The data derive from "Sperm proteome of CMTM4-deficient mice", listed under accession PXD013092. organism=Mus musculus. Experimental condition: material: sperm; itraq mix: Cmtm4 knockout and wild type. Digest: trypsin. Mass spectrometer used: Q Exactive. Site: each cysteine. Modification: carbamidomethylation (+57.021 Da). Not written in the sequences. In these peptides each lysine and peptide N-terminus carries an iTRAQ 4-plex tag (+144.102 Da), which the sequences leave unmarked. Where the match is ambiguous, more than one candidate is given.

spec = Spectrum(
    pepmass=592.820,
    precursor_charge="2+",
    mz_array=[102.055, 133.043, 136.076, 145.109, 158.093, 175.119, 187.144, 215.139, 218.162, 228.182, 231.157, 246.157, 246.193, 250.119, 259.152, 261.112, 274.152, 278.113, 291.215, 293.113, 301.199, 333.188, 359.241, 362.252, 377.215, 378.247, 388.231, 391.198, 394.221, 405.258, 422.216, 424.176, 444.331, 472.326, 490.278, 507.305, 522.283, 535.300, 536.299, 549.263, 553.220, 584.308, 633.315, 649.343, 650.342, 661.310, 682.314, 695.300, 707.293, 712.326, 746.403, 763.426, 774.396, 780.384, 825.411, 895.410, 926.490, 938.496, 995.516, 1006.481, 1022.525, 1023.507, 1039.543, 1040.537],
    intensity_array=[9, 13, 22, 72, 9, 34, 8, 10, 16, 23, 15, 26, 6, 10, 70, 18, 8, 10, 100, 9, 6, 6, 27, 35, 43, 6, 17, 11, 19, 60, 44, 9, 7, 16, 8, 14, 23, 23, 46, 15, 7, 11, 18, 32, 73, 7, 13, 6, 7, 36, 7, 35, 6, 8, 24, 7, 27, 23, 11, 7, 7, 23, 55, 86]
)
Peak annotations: 136.08 -> imm. Y; 145.11 -> cleaved tag; 231.16 -> a1; 259.15 -> b1; 291.22 -> y1; 388.23 -> y2-NH3; 391.20 -> internal YLN; 394.22 -> a2; 405.26 -> y2; 422.22 -> b2; 507.31 -> a3; 535.30 -> b3; 536.30 -> y3; 584.31 -> p-NH3^2; 633.32 -> y4-NH3; 649.34 -> b4; 650.34 -> y4; 746.40 -> y5-NH3; 763.43 -> y5; 780.38 -> b5; 926.49 -> y6
Matches:
1. NYLNMNK | 99%
PTMs: only the fixed ones | Chemical formula: C46[13C]6H85N13[15N]2O14S | Intensity explained: 50% | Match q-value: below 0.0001 | Source protein: Beta-galactoside alpha-2,6-sialyltransferase 1 (St6gal1, Q64685) | Protein's organism: Mus musculus | Precursor neutral mass: 1183.625 Da